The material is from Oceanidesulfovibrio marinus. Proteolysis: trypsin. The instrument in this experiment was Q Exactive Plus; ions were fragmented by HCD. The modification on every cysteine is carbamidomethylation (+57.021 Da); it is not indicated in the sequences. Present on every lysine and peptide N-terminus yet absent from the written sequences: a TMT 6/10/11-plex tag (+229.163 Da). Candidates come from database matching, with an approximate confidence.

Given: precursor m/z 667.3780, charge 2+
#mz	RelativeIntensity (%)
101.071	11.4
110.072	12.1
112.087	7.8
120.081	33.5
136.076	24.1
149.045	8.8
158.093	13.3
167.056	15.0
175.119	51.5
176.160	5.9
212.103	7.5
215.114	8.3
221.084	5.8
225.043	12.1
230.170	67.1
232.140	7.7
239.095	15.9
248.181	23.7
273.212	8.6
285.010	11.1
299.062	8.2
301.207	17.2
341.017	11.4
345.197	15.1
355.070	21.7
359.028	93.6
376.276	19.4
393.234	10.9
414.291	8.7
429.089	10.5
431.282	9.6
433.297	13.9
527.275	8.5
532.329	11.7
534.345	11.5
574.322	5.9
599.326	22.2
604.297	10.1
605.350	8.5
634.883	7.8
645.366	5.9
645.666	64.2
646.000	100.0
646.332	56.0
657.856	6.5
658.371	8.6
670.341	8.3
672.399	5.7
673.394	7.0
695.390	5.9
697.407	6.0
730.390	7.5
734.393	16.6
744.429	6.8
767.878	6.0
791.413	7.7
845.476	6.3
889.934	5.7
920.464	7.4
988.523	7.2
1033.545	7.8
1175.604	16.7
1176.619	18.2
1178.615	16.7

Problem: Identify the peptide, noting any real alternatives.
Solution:
  ALCVATLGSGR - confident

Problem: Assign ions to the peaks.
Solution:
112.087: R-NH3 immonium
158.093: y1-NH3
175.119: y1
215.114: y2-NH3
230.170: intact tag
232.140: y2
273.212: a1
301.207: b1
414.291: b2
574.322: b3
658.371: precursor-H2O++
673.394: b4
744.429: b5
845.476: b6
920.464: y9
1033.545: y10